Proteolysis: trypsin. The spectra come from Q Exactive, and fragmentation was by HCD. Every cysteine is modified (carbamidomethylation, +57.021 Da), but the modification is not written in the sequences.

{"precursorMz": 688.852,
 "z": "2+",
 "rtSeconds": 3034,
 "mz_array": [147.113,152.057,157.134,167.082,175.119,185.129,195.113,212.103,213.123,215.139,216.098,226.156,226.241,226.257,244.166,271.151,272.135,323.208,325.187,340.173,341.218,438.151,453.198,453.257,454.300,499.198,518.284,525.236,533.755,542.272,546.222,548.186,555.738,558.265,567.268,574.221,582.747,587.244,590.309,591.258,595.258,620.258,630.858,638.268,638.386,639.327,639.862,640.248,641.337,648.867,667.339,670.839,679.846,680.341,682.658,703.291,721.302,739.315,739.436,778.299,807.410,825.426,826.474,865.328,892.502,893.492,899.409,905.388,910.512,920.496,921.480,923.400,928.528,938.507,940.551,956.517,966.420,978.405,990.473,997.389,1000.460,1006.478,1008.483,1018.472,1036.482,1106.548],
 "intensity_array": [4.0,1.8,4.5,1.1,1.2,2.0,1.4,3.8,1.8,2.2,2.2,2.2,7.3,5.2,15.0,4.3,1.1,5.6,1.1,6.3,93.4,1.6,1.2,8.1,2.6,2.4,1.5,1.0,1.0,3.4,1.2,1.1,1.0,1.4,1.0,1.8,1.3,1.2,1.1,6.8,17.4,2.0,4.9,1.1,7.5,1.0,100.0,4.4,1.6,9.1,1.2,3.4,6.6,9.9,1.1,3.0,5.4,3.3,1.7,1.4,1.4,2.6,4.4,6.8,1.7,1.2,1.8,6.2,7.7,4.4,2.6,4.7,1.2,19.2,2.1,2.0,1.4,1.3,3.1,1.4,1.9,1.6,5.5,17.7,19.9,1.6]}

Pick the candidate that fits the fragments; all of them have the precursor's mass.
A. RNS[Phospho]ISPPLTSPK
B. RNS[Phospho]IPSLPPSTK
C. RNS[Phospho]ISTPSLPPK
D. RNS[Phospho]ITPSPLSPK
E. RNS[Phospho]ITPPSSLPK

C
b and y ions matched: 9 for A, 5 for B, 15 for C, 7 for D and 7 for E.

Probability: 0.99
What each peak is: y1 (147.113), y2 (244.166), y3 (341.218), y4 (454.300), y6 (638.386), y7 (739.436), y8 (826.474), y10 (1106.548), b2 (271.151), b3 (438.151), b5 (638.268), b6 (739.315), b8 (923.400), b9 (1036.482), b10^2+ (567.268), y2-18 (226.156), y3-18 (323.208), b3-98 (340.173), b4-98 (453.257), b5-18 (620.258), b6-98 (641.337), b6-18 (721.302), b8-98 (825.426), b8-18 (905.388), b8-18^2+ (453.198), b9-98 (938.507), b9-18 (1018.472), b10-98^2+ (518.284), b10-18^2+ (558.265), a9 (1008.483), precursor-98^2+ (639.862), precursor-18^2+ (679.846), precursor-17^2+ (680.341), int PP (195.113)